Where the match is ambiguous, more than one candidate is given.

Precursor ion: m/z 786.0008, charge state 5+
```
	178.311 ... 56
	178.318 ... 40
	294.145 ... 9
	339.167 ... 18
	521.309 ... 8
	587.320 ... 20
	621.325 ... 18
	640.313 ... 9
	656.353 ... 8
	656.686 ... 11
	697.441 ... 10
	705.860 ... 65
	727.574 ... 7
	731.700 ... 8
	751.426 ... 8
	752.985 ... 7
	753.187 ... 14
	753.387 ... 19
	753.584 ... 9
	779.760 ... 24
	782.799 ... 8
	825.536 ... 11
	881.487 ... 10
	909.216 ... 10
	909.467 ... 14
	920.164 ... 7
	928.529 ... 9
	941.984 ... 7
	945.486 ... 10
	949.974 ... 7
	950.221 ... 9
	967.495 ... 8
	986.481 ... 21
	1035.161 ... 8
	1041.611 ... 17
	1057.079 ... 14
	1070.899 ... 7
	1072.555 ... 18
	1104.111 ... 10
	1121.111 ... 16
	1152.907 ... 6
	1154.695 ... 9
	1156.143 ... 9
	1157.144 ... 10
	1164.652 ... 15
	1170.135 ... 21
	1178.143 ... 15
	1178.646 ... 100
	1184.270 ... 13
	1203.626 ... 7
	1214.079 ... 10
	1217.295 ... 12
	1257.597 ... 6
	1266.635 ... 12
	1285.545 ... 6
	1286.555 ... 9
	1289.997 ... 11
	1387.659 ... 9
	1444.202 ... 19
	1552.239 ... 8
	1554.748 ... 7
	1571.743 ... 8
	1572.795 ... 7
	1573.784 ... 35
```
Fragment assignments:
ion	m/z
y2	294.145
z11	1285.545
c6	697.441
c7	825.536
c9	1041.611
c9^2+	521.309
c10	1154.695
c13^2+	751.426
c16^2+	928.529
c23^3+	881.487
c31^3+	1184.270
c32^3+	1217.295
z11+H	1286.555
Proposed sequence: LFPPKPKDTLM[+15.9949]ISRTPEVTC[+57.0215]VVVDVSHEDPEVQF
Reliability: probable, 90%
Next best: none in contention
Modifications: oxidation on M11 and carbamidomethylation on C20
Formula: C175H277N43O55S2
Precursor mass error: +0.9 ppm
Bond coverage: 9 of 33
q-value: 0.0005
Residues the ladder does not order: L1-P6, D8-T9, M11-S13, R14-P16, E17-V23, D24-E31, Q33-F34

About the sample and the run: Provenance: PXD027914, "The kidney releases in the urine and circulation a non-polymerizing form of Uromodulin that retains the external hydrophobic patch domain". The sample comes from Homo sapiens. Recorded for this sample: method: Orbitrap Fusion Lumos, chymotrypsin digest, EThcD. Proteins were proteolysed with chymotrypsin. The technique used to fragment the peptides was EThcD.